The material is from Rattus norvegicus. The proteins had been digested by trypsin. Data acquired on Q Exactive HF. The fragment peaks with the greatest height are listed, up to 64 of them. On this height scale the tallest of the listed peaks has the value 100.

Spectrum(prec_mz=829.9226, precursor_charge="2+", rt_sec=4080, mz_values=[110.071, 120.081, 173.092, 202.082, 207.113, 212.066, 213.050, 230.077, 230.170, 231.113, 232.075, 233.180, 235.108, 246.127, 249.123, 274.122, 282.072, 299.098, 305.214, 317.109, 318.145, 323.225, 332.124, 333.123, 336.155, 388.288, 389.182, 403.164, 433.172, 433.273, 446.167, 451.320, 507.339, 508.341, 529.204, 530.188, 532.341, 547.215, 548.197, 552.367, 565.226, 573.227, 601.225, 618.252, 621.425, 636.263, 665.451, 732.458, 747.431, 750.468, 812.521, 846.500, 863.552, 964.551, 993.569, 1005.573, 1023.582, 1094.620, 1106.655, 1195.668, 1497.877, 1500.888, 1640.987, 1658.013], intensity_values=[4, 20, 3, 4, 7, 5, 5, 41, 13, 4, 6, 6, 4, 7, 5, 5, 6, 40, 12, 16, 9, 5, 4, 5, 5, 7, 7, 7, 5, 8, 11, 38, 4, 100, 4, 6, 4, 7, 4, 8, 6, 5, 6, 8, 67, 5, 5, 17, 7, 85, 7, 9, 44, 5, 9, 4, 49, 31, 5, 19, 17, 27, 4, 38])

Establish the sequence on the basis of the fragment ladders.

Precursor m/z = 829.9226, charge = 2+, neutral mass = 1657.831 Da.

Here is the y series, read from the C-terminus and starting from water plus a proton (19.018):
y1 451.320: +432.302 = K(+304.21)
y2 508.341: +57.021 = G
y3 621.425: +113.084 = L/I
y4 750.468: +129.043 = E
y5 863.552: +113.084 = L/I
y6 1023.582: +160.030 = C(+57.02)
y7 1094.620: +71.038 = A
y8 1195.668: +101.048 = T
Beyond the last y ion, up to the whole peptide (MH+): 463.17 = unidentified residues

b fragments, read from the N-terminus, starting with one proton (1.007):
b2 230.077: +229.070 = perhaps D + N (order unknown)
b3 317.109: +87.032 = S
b5 565.226: +248.117 = perhaps F + T (order unknown)
b6 636.263: +71.037 = A

Across the two ladders, b 317.109 to the complement of y 1195.668: 147.07 = F

What the steps support is [229.070 Da]SFTAC[+57.0215]LELGK[+304.2071]; they leave the rest open. Leu and Ile weigh the same, so both are written L.

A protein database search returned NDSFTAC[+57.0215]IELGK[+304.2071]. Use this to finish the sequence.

The gap of 229.070 is ND, calculated 229.070.
Calculated mass 1657.831 Da; observed 1657.831 Da.

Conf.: firm
Interpreted peaks: 120.081 -> Imm-F, 173.092 -> internal-TA, 202.082 -> a2, 207.113 -> internal-SF-CO, 212.066 -> b2-H2O, 213.050 -> b2-NH3, 230.077 -> b2, 231.113 -> internal-FT-H2O, 232.075 -> internal-AC[+57.0215], 235.108 -> internal-SF, 246.127 -> internal-C[+57.0215]I-CO, 249.123 -> internal-FT, 274.122 -> internal-C[+57.0215]I, 299.098 -> b3-H2O, 305.214 -> cleaved tag, 317.109 -> b3, 318.145 -> internal-SFT-H2O, 333.123 -> internal-TAC[+57.0215], 336.155 -> internal-SFT, 403.164 -> internal-C[+57.0215]IE, 446.167 -> b4-H2O, 451.320 -> y1, 508.341 -> y2, 547.215 -> b5-H2O, 548.197 -> b5-NH3, 565.226 -> b5, 618.252 -> b6-H2O, 621.425 -> y3, 636.263 -> b6, 732.458 -> y4-H2O, 750.468 -> y4, 863.552 -> y5, 1005.573 -> y6-H2O, 1023.582 -> y6, 1094.620 -> y7, 1195.668 -> y8